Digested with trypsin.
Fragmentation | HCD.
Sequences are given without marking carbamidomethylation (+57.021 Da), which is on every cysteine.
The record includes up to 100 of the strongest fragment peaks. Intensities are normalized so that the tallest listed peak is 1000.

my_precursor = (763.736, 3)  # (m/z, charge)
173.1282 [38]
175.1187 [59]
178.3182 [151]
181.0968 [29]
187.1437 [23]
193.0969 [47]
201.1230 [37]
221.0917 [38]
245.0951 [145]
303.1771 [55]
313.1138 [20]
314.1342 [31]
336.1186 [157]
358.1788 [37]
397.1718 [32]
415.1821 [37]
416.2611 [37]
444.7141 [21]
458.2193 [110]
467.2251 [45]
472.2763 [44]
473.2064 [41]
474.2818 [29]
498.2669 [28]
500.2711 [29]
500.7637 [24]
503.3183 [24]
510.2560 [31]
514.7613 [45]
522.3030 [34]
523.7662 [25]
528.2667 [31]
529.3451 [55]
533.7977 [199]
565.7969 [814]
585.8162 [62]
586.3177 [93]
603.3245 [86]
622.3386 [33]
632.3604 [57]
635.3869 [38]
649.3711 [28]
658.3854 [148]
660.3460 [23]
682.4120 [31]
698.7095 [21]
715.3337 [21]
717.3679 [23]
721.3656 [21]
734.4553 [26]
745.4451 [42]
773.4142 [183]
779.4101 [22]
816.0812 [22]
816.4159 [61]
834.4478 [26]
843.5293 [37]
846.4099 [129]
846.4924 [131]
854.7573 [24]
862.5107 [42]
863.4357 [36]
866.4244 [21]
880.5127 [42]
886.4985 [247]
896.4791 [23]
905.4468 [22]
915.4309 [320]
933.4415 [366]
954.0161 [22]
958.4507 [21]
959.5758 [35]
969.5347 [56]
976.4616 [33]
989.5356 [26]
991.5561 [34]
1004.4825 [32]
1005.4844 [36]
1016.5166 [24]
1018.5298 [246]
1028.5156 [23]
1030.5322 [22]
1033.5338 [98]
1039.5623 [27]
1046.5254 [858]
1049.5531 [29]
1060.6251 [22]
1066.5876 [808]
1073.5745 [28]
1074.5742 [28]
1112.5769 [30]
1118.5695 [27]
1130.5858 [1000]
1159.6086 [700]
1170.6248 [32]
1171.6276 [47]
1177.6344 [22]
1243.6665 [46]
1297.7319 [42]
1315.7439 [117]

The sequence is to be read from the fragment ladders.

Charge 3+ and m/z 763.736 put the neutral mass of the precursor at 2288.186 Da.

y series, read from the C-terminus, starting from water plus a proton (19.018):
y1 175.1187: +156.1009 = R
y2 303.1771: +128.0584 = Q
y3 416.2611: +113.0840 = L/I
y4 529.3451: +113.0840 = L/I
y5 658.3854: +129.0403 = E
y6 773.4142: +115.0288 = D
y7 886.4985: +113.0843 = L/I
y8 1033.5338: +147.0353 = M(+15.99)
y9 1130.5858: +97.0520 = P
y10 1243.6665: +113.0807 = L/I
Remaining mass between the last y ion and MH+: 1045.53 = a gap that this step does not resolve

b series, reading in from the N-terminus, initial value a proton (1.007):
b ion 474.2818: +473.2745 = a gap that this step does not resolve
b ion 603.3245: +129.0427 = E
b ion 660.3460: +57.0215 = G
b ion 717.3679: +57.0219 = G
b ion 846.4099: +129.0420 = E
b ion 933.4415: +87.0316 = S
b ion 1046.5254: +113.0839 = L/I
b ion 1159.6086: +113.0832 = L/I

That gives [gap 473.2745]EGGESLLPM[Oxidation]LDELLQR; these steps do not settle the rest. L stands for leucine or isoleucine, which have the same mass.

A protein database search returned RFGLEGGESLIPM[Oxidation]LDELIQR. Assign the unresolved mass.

473.2745 = RFGL (calculated 473.275)
Calculated mass 2288.183 Da; observed 2288.186 Da.

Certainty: confident, 99%
Marked peaks:
ion	m/z
int(SL-CO)	173.1282
y1	175.1187
int(SL)	201.1230
int(PM[Oxidation])	245.0951
y2	303.1771
int(IPM[Oxidation])	358.1788
y3	416.2611
b9-H2O++	458.2193
b9++	467.2251
int(PM[Oxidation]LD)	473.2064
b4	474.2818
b10-H2O++	514.7613
b10++	523.7662
y4	529.3451
y9-CH4SO++	533.7977
y9++	565.7969
b5	603.3245
y10++	622.3386
y5	658.3854
b6	660.3460
int(PM[Oxidation]LDEL)	715.3337
b7	717.3679
y6	773.4142
b8	846.4099
y7	886.4985
a9	905.4468
b9-H2O	915.4309
b9	933.4415
y8-CH4SO	969.5347
y8-NH3	1016.5166
a10	1018.5298
b10-H2O	1028.5156
y8	1033.5338
b10	1046.5254
y9-CH4SO	1066.5876
y9-H2O	1112.5769
y9	1130.5858
b11	1159.6086
y10	1243.6665
Probably mixed in: GYDLPTDTLPGTTITLETALAK [z=3] - b2 221.0917, b3 336.1186, y5 503.3183, y6 632.3604, y7 745.4451, y8 846.4924, y9 959.5758, b9 976.4616, y10 1060.6251, y13 1315.7439